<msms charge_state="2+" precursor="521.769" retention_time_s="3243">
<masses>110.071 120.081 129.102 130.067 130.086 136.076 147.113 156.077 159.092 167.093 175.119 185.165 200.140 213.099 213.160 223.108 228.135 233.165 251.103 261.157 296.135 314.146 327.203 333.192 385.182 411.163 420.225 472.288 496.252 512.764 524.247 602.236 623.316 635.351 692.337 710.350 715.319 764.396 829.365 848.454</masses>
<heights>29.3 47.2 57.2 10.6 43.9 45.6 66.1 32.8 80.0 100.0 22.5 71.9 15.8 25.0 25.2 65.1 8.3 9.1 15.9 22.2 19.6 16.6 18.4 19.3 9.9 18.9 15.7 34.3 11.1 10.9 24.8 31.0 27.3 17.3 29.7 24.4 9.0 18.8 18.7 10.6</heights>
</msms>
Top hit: H(cam)TDLVSWK (confidence 80%) / (cam)-HTDLVSWK (confidence 10%)
Species: Bombyx mori
Neutral mass: 1041.523 Da
Labelled peaks (best match):
167.093,a1
159.092,W immonium
185.165,int. LV-CO
147.113,y1
129.102,y1-H2O
130.086,y1-NH3
692.337,b6-H2O
110.071,H immonium
623.316,b5
213.160,int. LV
524.247,b4
710.350,b6
296.135,b2
333.192,y2
411.163,b3
420.225,y3
496.252,a4
512.764,precursor-H2O²⁺
848.454,y7

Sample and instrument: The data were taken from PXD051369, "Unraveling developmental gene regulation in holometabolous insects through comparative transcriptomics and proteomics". The origin of the sample is Bombyx mori. Sample conditions: material: whole animal; time: egg, freshly laid (white); stage: egg. Cleaved with trypsin. Recorded with HCD fragmentation (instrument: Orbitrap Exploris 480).